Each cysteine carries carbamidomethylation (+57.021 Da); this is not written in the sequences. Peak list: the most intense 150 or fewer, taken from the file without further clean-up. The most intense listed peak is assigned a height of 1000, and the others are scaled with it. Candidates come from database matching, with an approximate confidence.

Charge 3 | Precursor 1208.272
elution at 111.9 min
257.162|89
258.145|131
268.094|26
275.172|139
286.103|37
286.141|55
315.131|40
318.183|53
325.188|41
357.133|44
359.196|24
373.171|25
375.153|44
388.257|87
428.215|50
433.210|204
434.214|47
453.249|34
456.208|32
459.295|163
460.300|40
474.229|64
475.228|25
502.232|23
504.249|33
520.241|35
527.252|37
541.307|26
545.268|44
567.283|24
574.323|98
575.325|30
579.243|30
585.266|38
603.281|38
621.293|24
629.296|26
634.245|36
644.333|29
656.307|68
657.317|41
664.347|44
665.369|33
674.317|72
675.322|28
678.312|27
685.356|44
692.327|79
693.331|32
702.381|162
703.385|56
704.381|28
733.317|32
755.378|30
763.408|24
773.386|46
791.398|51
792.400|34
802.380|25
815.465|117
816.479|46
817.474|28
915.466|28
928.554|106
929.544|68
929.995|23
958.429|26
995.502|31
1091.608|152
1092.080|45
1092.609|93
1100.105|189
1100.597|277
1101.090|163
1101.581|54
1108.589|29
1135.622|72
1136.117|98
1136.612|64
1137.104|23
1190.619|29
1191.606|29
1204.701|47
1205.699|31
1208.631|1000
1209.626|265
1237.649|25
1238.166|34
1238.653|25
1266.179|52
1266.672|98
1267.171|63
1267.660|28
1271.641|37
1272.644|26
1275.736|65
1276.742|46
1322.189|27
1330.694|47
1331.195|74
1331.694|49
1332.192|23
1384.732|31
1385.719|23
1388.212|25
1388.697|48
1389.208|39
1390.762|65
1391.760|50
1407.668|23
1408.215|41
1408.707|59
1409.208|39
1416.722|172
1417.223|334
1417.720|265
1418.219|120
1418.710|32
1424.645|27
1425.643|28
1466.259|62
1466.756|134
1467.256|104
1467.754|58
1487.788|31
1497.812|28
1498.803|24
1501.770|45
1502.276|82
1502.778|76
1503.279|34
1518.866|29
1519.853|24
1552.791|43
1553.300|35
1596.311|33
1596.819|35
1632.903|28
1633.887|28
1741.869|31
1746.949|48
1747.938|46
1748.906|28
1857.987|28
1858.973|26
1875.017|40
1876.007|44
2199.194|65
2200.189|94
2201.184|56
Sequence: FGLDSTAVGDEGGFAPNIQNNKDALYLIQDAIQK [confident, 99%]
Chemical formula: C160H248N42O54
Backbone bonds with an ion: 27 of 33
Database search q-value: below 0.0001
Identified fragments: 257.162 (y(2)-H2O); 258.145 (y(2)-NH3); 275.172 (y(2)); 286.141 (internal GLD); 315.131 (internal QDA); 318.183 (b(3)); 325.188 (internal PNI); 359.196 (internal STAV); 373.171 (internal GLDS); 375.153 (internal DSTA); 388.257 (y(3)); 428.215 (internal IQDA); 433.210 (b(4)); 434.214 (b(4) M+1); 453.249 (internal PNIQ); 459.295 (y(4)); 460.300 (y(4) M+1); 502.232 (b(5)-H2O); 520.241 (b(5)); 574.323 (y(5)); 575.325 (y(5) M+1); 603.281 (b(6)-H2O); 621.293 (b(6)); 674.317 (b(7)-H2O); 675.322 (b(7)-H2O M+1); 685.356 (y(6)-NH3); 692.327 (b(7)); 693.331 (b(7) M+1); 702.381 (y(6)); 703.385 (y(6) M+1); 763.408 (a(8)); 773.386 (b(8)-H2O); 791.398 (b(8)); 792.400 (b(8) M+1); 815.465 (y(7)); 928.554 (y(8)); 1091.608 (y(9)); 1092.609 (y(9) M+1); 1100.105 (y(19)(2+)); 1135.622 (y(20)(2+)); 1136.117 (y(20)(2+) M+1); 1136.612 (y(20)(2+) M+2); 1204.701 (y(10)); 1205.699 (y(10) M+1); 1237.649 (y(22)(2+)); 1266.179 (y(23)(2+)); 1266.672 (y(23)(2+) M+1); 1267.171 (y(23)(2+) M+2); 1275.736 (y(11)); 1276.742 (y(11) M+1); 1322.189 (y(24)-NH3(2+)); 1330.694 (y(24)(2+)); 1331.195 (y(24)(2+) M+1); 1331.694 (y(24)(2+) M+2); 1332.192 (y(24)(2+) M+3); 1388.212 (y(25)(2+)); 1390.762 (y(12)); 1391.760 (y(12) M+1); 1408.215 (y(26)-NH3(2+)); 1408.707 (y(26)-NH3(2+) M+1); 1409.208 (y(26)-NH3(2+) M+2); 1416.722 (y(26)(2+)); 1417.223 (y(26)(2+) M+1); 1417.720 (y(26)(2+) M+2); 1418.219 (y(26)(2+) M+3); 1424.645 (b(15)); 1425.643 (b(15) M+1); 1466.259 (y(27)(2+)); 1466.756 (y(27)(2+) M+1); 1467.256 (y(27)(2+) M+2); 1467.754 (y(27)(2+) M+3); 1501.770 (y(28)(2+)); 1502.276 (y(28)(2+) M+1); 1502.778 (y(28)(2+) M+2); 1503.279 (y(28)(2+) M+3); 1518.866 (y(13)); 1632.903 (y(14)); 1746.949 (y(15)); 1747.938 (y(15) M+1); 1857.987 (y(16)-NH3); 1875.017 (y(16)); 1876.007 (y(16) M+1); 2199.194 (y(19)); 2200.189 (y(19) M+1); 2201.184 (y(19) M+2)

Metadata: The specimen is from Bombyx mori. The sample: material: whole animal; time: pupa, day 3 post-pupation; stage: pupa. Proteolysis was carried out with trypsin. Note that the data were acquired on Orbitrap Exploris 480 with HCD fragmentation.